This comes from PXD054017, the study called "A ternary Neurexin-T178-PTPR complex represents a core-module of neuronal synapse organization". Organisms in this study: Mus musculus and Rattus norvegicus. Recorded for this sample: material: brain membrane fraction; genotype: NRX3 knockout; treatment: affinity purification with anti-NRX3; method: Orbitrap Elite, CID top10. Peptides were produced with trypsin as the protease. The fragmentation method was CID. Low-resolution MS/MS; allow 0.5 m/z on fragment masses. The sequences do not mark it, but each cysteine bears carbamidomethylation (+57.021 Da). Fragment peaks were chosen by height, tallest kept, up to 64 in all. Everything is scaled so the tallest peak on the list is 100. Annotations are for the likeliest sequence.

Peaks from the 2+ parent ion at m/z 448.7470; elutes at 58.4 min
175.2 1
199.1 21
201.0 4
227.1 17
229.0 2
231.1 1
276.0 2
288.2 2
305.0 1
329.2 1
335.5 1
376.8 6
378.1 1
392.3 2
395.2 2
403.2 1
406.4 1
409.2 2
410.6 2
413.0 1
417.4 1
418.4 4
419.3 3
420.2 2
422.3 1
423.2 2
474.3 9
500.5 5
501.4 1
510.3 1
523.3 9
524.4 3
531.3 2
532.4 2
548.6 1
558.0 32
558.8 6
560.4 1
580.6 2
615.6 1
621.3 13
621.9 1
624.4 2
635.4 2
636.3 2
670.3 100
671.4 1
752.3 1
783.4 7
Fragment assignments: 523.3 y4, 670.3 y5 +F, 783.4 y6 +L, 227.1 b2 +LL, 199.1 a2, 524.4 y4 13C, 671.4 y5 13C
ID: LLFNFS[Formyl]K (good)
Monoisotopic mass: 895.4804 Da
Matched intensity: 55%
Neutral mass: 895.479 Da
Residues the ladder does not order: N4-K7